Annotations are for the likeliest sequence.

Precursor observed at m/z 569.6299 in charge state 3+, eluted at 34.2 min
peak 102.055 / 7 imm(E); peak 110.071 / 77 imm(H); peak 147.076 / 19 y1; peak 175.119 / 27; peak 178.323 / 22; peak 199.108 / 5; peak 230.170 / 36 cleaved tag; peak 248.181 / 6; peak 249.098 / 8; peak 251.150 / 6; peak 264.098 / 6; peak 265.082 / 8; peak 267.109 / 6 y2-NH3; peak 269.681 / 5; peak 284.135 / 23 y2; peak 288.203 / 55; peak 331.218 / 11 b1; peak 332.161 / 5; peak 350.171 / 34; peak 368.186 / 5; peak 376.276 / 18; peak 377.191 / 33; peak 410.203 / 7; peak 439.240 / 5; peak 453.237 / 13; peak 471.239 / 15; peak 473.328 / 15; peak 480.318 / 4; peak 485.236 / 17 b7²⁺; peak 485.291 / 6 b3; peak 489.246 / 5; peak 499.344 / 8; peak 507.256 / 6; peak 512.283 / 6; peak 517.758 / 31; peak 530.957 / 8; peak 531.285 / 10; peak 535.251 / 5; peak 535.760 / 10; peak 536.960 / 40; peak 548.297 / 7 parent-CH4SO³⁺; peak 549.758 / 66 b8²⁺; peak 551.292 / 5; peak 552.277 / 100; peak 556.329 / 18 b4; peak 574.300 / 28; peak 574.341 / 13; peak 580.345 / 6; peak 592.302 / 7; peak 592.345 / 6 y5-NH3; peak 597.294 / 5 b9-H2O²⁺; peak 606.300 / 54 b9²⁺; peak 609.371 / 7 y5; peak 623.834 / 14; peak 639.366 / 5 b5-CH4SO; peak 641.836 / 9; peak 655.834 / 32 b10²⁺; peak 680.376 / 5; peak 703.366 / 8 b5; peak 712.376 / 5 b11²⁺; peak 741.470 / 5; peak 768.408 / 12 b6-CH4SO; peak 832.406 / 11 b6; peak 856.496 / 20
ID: (+229.16)-TPGAM(+15.99)EHELVLHQ
P(correct): 99%
Other possibilities: none close
Modifications: a TMT 6/10/11-plex tag on the N-terminus and oxidation on M5
Error: +1.1 ppm
Share of listed intensity explained: 41%
Backbone bonds with an ion: 11 of 12

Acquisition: The sample was obtained from Mus musculus. Sample details: strain: C57BL/6J; material: quadriceps muscle; extract: TiO2 phosphopeptide enrichment (acetyl-lysine flow-through); sex: male; mixed groups: young, aged, aged + Corylin, pooled reference. Digestion: trypsin. Which instrument? Orbitrap Fusion Lumos.